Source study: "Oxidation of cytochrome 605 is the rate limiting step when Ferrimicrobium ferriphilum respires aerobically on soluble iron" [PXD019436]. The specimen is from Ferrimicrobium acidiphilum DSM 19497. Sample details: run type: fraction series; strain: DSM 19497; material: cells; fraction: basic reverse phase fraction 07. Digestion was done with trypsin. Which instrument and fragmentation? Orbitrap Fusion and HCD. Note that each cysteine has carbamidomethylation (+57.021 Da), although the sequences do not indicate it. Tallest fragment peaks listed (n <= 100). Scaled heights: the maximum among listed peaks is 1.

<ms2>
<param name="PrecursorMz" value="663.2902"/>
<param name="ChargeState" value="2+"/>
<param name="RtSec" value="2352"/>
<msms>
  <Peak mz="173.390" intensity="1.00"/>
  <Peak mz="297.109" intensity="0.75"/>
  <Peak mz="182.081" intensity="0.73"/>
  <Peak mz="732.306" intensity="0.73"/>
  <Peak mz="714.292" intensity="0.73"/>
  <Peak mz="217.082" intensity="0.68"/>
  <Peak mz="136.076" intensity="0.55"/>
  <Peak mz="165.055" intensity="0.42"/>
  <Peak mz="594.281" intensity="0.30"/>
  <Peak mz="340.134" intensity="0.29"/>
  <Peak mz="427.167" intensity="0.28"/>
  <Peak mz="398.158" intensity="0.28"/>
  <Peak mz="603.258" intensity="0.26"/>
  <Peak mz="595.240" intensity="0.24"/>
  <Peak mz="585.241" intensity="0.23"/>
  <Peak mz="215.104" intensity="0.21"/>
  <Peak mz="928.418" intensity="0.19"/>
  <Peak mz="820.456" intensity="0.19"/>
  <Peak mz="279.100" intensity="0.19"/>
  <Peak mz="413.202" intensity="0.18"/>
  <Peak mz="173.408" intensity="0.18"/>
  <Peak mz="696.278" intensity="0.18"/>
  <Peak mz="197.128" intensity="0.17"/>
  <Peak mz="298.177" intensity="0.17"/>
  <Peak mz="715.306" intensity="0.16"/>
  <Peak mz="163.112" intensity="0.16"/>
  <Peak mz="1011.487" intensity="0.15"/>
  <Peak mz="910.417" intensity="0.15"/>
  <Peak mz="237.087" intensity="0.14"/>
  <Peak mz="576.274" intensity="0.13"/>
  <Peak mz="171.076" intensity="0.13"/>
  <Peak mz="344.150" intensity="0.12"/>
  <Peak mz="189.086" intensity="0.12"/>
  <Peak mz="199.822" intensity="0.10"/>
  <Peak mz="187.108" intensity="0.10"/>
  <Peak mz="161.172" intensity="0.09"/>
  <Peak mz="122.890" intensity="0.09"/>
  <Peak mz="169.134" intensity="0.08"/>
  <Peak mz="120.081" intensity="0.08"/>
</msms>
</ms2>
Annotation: 182.081 is y1 +Y; 297.109 is y2 +D; 398.158 is y3 +T; 594.281 is y5 +PV; 732.306 is b6; 928.418 is b8 +PV; 279.100 is y2-H2O; 576.274 is y5-H2O; 340.134 is b3-H2O; 427.167 is b4-H2O; 714.292 is b6-H2O; 910.417 is b8-H2O; 169.134 is PV-CO internal; 189.086 is TD-CO internal; 197.128 is PV internal; 217.082 is TD internal; 298.177 is TPV internal; 413.202 is PVTD internal; 603.258 is PMSWT internal; 136.076 is Imm-Y
Putative IDs:
  EPMSWTPVTDY | 90%
Modifications: none; Elemental formula: C60H84N12O20S; Calculated monoisotopic mass: 1324.5646 Da; Error: +1.0 ppm; Share of listed intensity explained: 64%; Cleavages seen: 4 of 10